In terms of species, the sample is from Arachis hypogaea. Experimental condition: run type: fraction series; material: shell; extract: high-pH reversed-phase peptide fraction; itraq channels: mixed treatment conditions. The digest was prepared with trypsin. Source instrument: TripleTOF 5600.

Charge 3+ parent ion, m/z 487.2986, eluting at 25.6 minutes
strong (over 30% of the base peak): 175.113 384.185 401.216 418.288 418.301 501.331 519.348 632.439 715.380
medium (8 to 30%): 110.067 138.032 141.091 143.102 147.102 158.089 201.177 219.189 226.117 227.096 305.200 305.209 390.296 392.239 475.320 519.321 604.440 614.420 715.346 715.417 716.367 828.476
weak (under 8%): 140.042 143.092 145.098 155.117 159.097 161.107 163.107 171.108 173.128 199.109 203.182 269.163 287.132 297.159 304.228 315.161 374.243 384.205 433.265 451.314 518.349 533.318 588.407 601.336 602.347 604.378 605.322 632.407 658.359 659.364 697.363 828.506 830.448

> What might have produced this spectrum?
[+304.2054]-ITIIGGSIPER
Probability correct: 0.99
Competing matches: n/a

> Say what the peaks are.
401.216 -> y3, 418.301 -> b1, 519.348 -> b2, 601.336 -> y5, 604.440 -> a3, 614.420 -> b3-H2O, 632.439 -> b3, 658.359 -> y6, 697.363 -> y7-H2O, 715.380 -> y7

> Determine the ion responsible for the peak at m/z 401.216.
m/z 401.216 corresponds to y3, i.e. the last 3 residues (PER), charge 1+.